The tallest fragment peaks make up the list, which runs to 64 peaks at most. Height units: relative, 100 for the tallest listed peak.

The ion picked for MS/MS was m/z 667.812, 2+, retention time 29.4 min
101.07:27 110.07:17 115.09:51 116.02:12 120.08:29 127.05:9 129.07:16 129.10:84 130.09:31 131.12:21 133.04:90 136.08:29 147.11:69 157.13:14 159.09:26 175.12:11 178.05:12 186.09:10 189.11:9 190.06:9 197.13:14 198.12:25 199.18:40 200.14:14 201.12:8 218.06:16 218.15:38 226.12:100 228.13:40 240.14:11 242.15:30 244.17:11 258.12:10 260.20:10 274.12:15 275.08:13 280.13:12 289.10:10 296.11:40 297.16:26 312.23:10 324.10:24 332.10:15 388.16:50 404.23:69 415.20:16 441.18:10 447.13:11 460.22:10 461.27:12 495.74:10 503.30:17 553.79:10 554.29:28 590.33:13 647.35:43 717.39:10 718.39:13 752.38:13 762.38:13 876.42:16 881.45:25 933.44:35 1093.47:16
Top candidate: GAIC(+57.02)GNDGSVWAK - 99%
Modifications: carbamidomethylation on C4
Formula: C56H87N17O19S
Matched intensity: 44%
From protein: Profilin (BOX15_Mlig021957g1, A0A267E4Y7)
Termini: one end was not made by the enzyme
Ions assigned:
147.11,y1 +K
218.15,y2 +A
404.23,y3 +W
503.30,y4 +V
590.33,y5 +S
647.35,y6 +G
762.38,y7 +D
876.42,y8 +N
933.44,y9 +G
1093.47,y10 +C(+57.02)
129.07,b2 +GA
242.15,b3 +I
129.10,y1-H2O
130.09,y1-NH3
200.14,y2-H2O
201.12,y2-NH3
101.07,a2
332.10,C(+57.02)GN internal
447.13,C(+57.02)GND internal
133.04,immonium C(cam)
159.09,immonium W

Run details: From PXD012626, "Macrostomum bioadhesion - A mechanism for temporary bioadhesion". Species sampled: Macrostomum lignano. The peptides come from proteins digested with trypsin. Peptides were fragmented with HCD and the spectra were recorded on Q Exactive.